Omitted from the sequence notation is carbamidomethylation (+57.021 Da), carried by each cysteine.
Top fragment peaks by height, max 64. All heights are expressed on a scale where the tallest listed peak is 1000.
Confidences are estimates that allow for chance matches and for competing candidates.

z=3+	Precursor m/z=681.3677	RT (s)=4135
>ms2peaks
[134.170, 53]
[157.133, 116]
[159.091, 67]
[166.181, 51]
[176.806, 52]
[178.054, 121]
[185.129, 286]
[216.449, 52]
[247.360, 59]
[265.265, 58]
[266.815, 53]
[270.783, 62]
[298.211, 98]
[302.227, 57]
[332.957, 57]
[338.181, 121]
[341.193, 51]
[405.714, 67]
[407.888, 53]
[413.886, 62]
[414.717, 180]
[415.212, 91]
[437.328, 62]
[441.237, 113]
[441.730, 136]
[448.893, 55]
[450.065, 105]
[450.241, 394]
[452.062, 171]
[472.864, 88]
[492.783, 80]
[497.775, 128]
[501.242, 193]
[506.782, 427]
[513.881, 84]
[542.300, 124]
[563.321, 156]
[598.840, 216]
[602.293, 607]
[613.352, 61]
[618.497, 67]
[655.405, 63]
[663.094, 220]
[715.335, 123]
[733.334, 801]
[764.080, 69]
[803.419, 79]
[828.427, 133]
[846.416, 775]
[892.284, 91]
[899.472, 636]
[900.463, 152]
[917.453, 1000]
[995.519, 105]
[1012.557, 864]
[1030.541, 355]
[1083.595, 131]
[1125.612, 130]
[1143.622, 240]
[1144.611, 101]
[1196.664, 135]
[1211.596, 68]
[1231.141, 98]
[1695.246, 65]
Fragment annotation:
ion	m/z
y(2)	338.18
y(3)	501.24
y(4)	602.29
y(5)	733.33
y(6)	846.42
y(7)	917.45
y(8)	1030.54
y(9)	1143.62
b(2)	185.13
b(5)	613.35
b(7)	828.43
b(7)^2	414.72
b(8)	899.47
b(8)^2	450.24
b(9)	1012.56
b(9)^2	506.78
b(10)^2	563.32
b(11)	1196.66
b(11)^2	598.84
y(9)-H2O	1125.61
b(7)-H2O^2	405.71
b(8)-H2O^2	441.24
b(8)-NH3^2	441.73
b(9)-NH3	995.52
b(9)-H2O^2	497.78
a(2)	157.13
internal ALI	298.21
imm. W	159.09
Proposed sequence: IANKWNTALIALMTYYR - 99%
PTMs: none
Error: -0.3 ppm
Share of listed intensity explained: 74%
Protein match: Pre-mRNA-splicing factor spp42 (spp42, O14187)
Residues whose order the peaks leave open: I1-A2, N3-W5, N6-T7, Y16-R17

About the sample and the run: The sample was prepared from Schizosaccharomyces pombe. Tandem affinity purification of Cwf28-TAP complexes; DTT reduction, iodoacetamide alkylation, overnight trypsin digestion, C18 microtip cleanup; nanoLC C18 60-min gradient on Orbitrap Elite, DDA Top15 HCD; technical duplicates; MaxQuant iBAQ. Sample details: strain: h- cwf28-TAP::KanMX4; genotype: Cwf28 C-terminally TAP-tagged; material: tandem affinity purification eluate from cells; treatment: bait: Cwf28-TAP; medium: YE + 5S, 32 °C; extract: tandem affinity purification, tryptic digest. Digestion protease: trypsin. Spectra were recorded on LTQ Orbitrap Elite using HCD fragmentation.